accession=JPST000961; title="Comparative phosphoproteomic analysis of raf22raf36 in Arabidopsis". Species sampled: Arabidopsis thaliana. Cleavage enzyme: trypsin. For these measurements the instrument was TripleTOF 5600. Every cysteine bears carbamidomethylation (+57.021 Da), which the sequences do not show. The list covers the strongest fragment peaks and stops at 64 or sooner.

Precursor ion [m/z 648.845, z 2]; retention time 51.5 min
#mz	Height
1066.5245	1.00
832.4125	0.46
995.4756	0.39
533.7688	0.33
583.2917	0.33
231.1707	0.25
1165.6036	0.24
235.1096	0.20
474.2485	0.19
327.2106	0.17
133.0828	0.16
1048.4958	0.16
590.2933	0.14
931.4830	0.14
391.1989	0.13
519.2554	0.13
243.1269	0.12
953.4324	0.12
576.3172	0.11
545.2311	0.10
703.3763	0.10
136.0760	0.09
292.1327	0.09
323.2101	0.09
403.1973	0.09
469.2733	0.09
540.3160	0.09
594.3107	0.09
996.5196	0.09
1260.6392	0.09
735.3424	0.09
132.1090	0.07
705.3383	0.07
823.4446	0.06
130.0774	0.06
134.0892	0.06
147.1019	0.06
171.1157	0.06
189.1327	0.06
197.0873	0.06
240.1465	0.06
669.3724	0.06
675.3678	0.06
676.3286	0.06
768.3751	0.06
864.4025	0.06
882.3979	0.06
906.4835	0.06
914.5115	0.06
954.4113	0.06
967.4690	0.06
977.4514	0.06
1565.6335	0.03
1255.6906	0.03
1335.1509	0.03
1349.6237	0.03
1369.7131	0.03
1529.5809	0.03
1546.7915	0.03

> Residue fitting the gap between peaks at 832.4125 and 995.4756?
The gap equals 163.0631 and corresponds to tyrosine (Y), which has a residue mass of 163.0633.

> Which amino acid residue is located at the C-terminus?
Leucine or isoleucine (L/I).

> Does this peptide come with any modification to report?
No.

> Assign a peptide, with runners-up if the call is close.
#1 YAGVGAAIEYAVL - 0.99

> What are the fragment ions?
imm. Y (136.0760), y2 (231.1707), b2 (235.1096), b3 (292.1327), b4 (391.1989), b6 (519.2554), b7 (590.2933), y5 (594.3107), b8 (703.3763), b9 (832.4125), y9 (906.4835), b10 (995.4756), b11-H2O (1048.4958), b11 (1066.5245), b12 (1165.6036)